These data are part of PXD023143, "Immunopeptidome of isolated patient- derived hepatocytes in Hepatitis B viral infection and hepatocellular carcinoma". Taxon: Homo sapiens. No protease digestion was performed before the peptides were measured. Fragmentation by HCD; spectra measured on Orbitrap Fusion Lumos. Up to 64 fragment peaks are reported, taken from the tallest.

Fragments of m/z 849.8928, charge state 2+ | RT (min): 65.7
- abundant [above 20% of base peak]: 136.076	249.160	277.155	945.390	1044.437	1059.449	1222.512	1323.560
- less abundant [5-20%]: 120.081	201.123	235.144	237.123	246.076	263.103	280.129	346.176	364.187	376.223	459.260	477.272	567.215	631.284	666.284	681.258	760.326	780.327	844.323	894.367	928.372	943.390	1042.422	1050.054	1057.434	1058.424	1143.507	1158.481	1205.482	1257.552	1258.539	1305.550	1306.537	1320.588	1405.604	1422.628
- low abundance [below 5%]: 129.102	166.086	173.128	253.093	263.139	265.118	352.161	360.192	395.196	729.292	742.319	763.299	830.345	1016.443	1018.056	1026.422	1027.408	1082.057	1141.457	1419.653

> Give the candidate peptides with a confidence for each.
LYVTYNGQEHDVNF (0.99)

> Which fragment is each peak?
F immonium	120.081
Y immonium	136.076
y1	166.086
internal VT-CO	173.128
internal VT	201.123
internal YV-CO	235.144
internal TY-CO	237.123
a2	249.160
internal HD	253.093
y2-NH3	263.103
internal YV	263.139
internal TY	265.118
b2	277.155
y2	280.129
internal YVT-H2O	346.176
internal HDV	352.161
internal YVT	364.187
b3	376.223
b4-H2O	459.260
b4	477.272
y5	631.284
y6-H2O	742.319
y6	760.326
y8-NH3	928.372
y9-NH3	1042.422
y9	1059.449
y10-NH3	1205.482
y10	1222.512
y11-H2O	1305.550
y11-NH3	1306.537
b11	1320.588
y11	1323.560
y12-NH3	1405.604
b12	1419.653
y12	1422.628

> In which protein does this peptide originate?
Carbamoyl-phosphate synthase [ammonia], mitochondrial (CPS1, P31327), residues 958 to 971.

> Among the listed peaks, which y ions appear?
y1, y2, y5, y6, y9, y10, y11 and y12.